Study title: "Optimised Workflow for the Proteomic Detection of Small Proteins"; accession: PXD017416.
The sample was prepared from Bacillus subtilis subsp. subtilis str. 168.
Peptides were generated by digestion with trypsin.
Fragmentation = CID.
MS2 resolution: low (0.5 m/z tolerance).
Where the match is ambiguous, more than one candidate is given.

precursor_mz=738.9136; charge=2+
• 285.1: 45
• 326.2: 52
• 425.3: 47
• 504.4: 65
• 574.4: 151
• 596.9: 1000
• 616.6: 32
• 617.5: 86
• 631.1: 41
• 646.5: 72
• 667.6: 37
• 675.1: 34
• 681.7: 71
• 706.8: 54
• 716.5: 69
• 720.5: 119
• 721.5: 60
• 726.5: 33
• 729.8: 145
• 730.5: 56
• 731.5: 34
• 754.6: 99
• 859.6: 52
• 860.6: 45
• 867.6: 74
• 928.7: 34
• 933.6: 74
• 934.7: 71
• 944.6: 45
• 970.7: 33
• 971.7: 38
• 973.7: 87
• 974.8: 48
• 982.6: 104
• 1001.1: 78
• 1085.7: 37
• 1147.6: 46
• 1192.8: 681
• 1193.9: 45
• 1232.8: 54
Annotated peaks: 504.4 is y4 | 617.5 is y5 +L | 754.6 is y6 +H | 867.6 is y7 +I | 982.6 is y8 +D | 1192.8 is y10 +PI | 596.9 is y10^2+ | 646.5 is y11^2+ +V | 675.1 is y12^2+ +G | 973.7 is b9 | 729.8 is parent-H2O^2+ | 974.8 is b9 iso1 | 1193.9 is y10 iso1
Best candidate: [Carbamidomethyl]-AGVPIDIHLTLDR 85%
Modifications: carbamidomethylation on the N-terminus
Elemental formula: C65H109N19O20
Monoisotopic mass: 1475.8096 Da
Error: +2.0 ppm
Intensity explained: 63%
Bond coverage: 8 of 12
From protein: Probable 6-phospho-beta-glucosidase (licH, P46320)
Organism: Bacillus subtilis
Observed mass: 1475.813 Da
Order taken from the database: P4-I5, T10-R13